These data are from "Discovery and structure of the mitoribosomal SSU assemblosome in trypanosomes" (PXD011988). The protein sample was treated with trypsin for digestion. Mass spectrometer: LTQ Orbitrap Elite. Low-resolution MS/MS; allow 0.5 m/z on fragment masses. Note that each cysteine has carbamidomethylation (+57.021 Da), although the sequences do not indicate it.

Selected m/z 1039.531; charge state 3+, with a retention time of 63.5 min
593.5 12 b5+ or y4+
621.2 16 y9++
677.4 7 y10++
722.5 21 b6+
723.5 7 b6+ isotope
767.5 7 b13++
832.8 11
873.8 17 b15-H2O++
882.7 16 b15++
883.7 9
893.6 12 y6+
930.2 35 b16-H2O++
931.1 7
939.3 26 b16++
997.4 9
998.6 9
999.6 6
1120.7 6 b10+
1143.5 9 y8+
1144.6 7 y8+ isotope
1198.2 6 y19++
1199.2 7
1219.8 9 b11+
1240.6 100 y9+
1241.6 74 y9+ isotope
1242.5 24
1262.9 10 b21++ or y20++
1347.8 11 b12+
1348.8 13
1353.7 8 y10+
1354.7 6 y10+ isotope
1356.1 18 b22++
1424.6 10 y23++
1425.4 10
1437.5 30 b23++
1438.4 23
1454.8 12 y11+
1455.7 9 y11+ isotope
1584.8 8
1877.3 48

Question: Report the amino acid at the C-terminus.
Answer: Lysine, i.e. K.

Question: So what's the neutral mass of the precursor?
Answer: The neutral mass is 3115.571 Da, from (m/z − 1.00728) × 3.

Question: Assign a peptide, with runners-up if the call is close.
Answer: LRPLIEPGEDVQWETLPSYYHWYPK
Confidence in the match: 0.90